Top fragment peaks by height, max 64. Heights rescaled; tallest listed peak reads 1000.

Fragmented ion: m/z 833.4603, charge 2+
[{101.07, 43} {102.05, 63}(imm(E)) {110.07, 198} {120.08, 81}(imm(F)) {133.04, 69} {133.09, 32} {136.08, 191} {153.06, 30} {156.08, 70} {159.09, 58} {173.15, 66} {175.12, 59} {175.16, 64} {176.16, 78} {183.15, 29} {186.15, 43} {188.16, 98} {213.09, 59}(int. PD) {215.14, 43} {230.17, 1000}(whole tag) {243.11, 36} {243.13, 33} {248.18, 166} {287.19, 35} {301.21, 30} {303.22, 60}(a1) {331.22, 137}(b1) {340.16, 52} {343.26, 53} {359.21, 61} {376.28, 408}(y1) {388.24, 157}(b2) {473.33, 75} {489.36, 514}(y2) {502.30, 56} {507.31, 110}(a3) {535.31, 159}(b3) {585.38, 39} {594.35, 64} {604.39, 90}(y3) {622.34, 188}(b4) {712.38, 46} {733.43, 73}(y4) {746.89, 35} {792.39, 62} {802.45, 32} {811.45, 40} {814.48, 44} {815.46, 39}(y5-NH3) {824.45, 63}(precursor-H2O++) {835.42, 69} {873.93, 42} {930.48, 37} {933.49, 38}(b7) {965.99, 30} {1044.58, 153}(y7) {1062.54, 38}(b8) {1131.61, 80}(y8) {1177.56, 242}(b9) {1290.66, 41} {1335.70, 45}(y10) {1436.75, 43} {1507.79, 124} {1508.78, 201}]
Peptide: [TMT6plex]-TGFSPDVEDLK[TMT6plex]
How sure: confident
Modified residues: a TMT 6/10/11-plex tag on the N-terminus and a TMT 6/10/11-plex tag on K11
Theoretical neutral mass: 1664.9027 Da
Precursor mass error: +2.0 ppm
Source protein: Complement C3 (C3, Q2UVX4)
Organism: Bos taurus
Measured neutral mass: 1664.906 Da
Peptide ends: one end was not made by the enzyme
Order not fixed by the main ion series: P5-V7

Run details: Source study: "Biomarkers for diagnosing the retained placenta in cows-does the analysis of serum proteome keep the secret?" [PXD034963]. The origin of the sample is Bos taurus. Recorded for this sample: material: serum; time: 12-24 h after calving; mixed groups: retained placenta and physiologic puerperium samples plus pooled internal standard. Protease: trypsin. The mass spectrometer used for acquisition was Q Exactive.